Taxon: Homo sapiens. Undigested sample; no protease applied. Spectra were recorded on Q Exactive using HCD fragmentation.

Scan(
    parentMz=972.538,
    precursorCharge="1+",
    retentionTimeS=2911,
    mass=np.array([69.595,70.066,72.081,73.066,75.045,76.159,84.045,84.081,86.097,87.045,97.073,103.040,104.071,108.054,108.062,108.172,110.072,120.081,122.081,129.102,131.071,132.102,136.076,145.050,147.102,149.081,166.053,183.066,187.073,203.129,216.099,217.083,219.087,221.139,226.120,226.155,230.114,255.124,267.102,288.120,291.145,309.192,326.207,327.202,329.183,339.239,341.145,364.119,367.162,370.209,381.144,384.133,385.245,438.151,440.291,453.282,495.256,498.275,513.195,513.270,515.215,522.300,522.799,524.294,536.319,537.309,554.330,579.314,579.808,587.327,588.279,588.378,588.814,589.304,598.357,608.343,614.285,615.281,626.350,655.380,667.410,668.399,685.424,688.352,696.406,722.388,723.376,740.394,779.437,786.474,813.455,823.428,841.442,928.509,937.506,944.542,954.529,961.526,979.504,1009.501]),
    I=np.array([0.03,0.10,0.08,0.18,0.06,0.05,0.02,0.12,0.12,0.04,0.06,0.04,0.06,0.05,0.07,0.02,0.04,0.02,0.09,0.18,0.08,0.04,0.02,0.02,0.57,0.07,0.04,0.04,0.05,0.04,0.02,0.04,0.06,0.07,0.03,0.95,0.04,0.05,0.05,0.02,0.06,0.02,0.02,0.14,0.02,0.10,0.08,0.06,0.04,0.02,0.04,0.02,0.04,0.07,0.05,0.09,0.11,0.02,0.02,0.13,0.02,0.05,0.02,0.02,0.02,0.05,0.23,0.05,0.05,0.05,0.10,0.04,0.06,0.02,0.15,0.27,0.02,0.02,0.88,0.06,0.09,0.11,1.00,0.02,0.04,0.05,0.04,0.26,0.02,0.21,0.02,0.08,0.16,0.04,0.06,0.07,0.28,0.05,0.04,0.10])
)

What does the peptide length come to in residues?
9 amino acid residues.

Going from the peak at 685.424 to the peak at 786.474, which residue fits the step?
The residue mass of threonine (T) is 101.048, which matches the gap of 101.050.

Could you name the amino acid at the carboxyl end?
Residue: leucine or isoleucine (L/I).

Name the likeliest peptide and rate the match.
GETPKINTL
Conf.: very strong, 99%
Also possible: n/a

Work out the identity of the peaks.
70.066 = imm. P, 84.045 = imm. E-H2O, 84.081 = imm. K-NH3, 86.097 = imm. L/I, 132.102 = y1, 187.073 = b2, 216.099 = int(NT), 226.155 = int(PK), 288.120 = b3, 309.192 = int(TPK-H2O), 327.202 = int(TPK), 329.183 = y3-H2O, 339.239 = int(PKI), 367.162 = b4-H2O, 440.291 = int(TPKI), 453.282 = int(PKIN), 495.256 = b5-H2O, 513.270 = b5, 554.330 = int(PKINT), 588.378 = y5, 598.357 = a6, 608.343 = b6-H2O, 626.350 = b6, 667.410 = y6-H2O, 668.399 = y6-NH3, 685.424 = y6, 722.388 = b7-H2O, 723.376 = b7-NH3, 740.394 = b7, 786.474 = y7, 823.428 = b8-H2O, 841.442 = b8, 954.529 = parent-H2O

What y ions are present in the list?
y1, y5, y6 and y7.

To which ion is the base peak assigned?
The ion observed at m/z 685.424 is y6. It represents the last 6 residues (PKINTL), charge 1+.

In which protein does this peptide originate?
Interferon-inducible protein AIM2 (AIM2, O14862), residues 247 to 255.

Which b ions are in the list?
b2, b3, b5, b6, b7 and b8.